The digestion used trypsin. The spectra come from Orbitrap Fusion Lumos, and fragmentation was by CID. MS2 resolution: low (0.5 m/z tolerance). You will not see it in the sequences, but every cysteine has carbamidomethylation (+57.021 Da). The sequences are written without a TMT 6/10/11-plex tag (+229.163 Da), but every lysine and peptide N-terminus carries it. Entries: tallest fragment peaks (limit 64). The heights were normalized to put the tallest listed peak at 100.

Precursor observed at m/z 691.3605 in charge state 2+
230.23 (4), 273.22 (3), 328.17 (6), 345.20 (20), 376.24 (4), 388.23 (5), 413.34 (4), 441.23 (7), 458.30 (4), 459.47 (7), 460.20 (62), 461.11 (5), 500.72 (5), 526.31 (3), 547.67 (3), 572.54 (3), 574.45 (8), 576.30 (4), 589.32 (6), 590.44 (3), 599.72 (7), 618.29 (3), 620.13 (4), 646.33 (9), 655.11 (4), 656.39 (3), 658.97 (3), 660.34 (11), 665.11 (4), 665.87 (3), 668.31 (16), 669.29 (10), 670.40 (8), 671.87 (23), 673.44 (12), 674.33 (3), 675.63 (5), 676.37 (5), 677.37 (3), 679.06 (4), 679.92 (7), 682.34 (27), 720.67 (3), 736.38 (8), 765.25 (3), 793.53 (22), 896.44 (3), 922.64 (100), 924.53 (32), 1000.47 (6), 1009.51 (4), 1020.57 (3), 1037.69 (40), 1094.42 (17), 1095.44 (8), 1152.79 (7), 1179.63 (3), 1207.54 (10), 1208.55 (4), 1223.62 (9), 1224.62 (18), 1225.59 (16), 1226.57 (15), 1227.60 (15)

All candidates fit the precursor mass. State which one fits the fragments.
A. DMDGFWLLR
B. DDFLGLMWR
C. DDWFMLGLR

C, peptide DDWFMLGLR. Match counts for b and y ions: 4 for A, 7 for B and 12 for C.

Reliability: secure
Peak labels:
- 328.17: y(3)-NH3
- 345.20: y(3) or b(1)
- 441.23: y(4)-NH3
- 458.30: y(4)
- 460.20: b(2)
- 461.11: b(2) isotope
- 589.32: y(5)
- 618.29: a(3)
- 646.33: b(3)
- 682.34: prec-H2O++
- 736.38: y(6)
- 793.53: b(4)
- 896.44: a(5)
- 922.64: y(7)
- 924.53: b(5)
- 1009.51: a(6)
- 1037.69: y(8)
- 1094.42: b(7)
- 1095.44: b(7) isotope
- 1179.63: a(8)
- 1207.54: b(8)
- 1208.55: b(8) isotope